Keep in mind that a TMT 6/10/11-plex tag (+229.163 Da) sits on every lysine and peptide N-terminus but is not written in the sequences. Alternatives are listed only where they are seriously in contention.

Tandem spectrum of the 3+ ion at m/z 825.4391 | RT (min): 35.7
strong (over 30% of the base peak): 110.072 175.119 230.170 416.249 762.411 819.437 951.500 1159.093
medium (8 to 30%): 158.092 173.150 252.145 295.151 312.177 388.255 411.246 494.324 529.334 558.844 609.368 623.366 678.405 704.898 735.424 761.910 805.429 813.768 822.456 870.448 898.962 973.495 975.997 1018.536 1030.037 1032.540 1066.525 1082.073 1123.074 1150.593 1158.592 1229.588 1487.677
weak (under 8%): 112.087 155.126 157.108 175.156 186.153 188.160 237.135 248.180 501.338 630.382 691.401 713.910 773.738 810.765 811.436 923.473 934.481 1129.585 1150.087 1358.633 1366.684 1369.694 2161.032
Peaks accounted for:
| m/z | ion |
|---|---|
| 110.072 | imm. H |
| 112.087 | imm. R-NH3 |
| 157.108 | y(1)-H2O |
| 158.092 | y(1)-NH3 |
| 175.119 | y(1) |
| 230.170 | intact tag |
| 237.135 | int. VH |
| 295.151 | y(2)-NH3 |
| 312.177 | y(2) |
| 388.255 | a(1) |
| 411.246 | y(3) |
| 416.249 | b(1) |
| 494.324 | b(4)^2 |
| 501.338 | a(2) |
| 529.334 | b(2) |
| 558.844 | b(5)^2 |
| 623.366 | b(6)^2 |
| 630.382 | b(3) |
| 678.405 | y(6) |
| 704.898 | b(7)^2 |
| 735.424 | y(7) |
| 762.411 | b(8)^2 |
| 805.429 | y(8)-NH3 |
| 819.437 | p-H2O^3 |
| 822.456 | y(8) |
| 870.448 | b(10)^2 |
| 898.962 | b(11)^2 |
| 934.481 | y(9)-NH3 |
| 951.500 | y(9) |
| 973.495 | y(15)^2 |
| 975.997 | b(13)^2 |
| 1030.037 | y(16)^2 |
| 1032.540 | b(14)^2 |
| 1066.525 | y(10) |
| 1082.073 | b(15)^2 |
| 1150.593 | b(16)^2 |
| 1229.588 | y(11) |
| 1358.633 | y(12) |
| 1487.677 | y(13) |
Leading candidate: WITKEEYDESGPGIVHR - near certain, 99%
Formula: C106[13C]8H174N26[15N]2O33; Calculated mass: 2473.3007 Da; Cleavages seen: 15 of 16; Neutral mass: 2473.295 Da; Termini: one end was not made by the enzyme; Order not fixed by the main ion series: P12-G13

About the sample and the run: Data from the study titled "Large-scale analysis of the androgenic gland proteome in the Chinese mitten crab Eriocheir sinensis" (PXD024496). Organism of origin: Eriocheir sinensis. Sample details: material: androgenic gland. Protease: trypsin. Fragmentation: HCD; instrument: Q Exactive HF.